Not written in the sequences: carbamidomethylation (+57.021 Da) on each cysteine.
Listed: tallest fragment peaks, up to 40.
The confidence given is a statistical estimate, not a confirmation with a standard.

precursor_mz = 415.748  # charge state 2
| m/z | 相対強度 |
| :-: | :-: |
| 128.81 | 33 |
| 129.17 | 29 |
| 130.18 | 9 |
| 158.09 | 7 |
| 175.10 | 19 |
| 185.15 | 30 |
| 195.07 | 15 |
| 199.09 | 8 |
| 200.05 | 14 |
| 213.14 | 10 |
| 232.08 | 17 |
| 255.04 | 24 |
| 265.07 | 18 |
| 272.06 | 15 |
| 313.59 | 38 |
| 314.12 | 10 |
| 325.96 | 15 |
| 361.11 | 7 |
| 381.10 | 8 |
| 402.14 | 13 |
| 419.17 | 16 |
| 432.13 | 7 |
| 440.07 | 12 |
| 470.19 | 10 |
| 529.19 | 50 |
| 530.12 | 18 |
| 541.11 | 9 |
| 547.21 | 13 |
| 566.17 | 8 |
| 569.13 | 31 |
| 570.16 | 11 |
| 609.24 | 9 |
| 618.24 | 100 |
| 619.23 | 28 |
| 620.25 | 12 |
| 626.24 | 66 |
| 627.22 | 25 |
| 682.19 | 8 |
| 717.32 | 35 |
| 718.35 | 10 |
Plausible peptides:
#1 IVAQFPR, probability 99%
Mods: none
Formula: C39H63N11O9
Bond coverage: 6 of 6
Residues whose order the peaks leave open: none
Annotated peaks:
158.09  y(1)-NH3
175.10  y(1)
185.15  a(2)
195.07  b(2)-H2O
213.14  b(2)
255.04  y(2)-NH3
272.06  y(2)
402.14  y(3)-NH3
419.17  y(3)
547.21  y(4)
618.24  y(5)
619.23  y(5) 13C
717.32  y(6)
718.35  y(6) 13C

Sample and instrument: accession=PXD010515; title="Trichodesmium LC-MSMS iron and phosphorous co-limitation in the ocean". Species: Trichodesmium erythraeum IMS101. Sample details: strain: IMS101. The peptides result from digestion with trypsin. The mass spectrometer used for acquisition was Orbitrap Fusion. Fragment masses are of low resolution, good to about 0.5 m/z.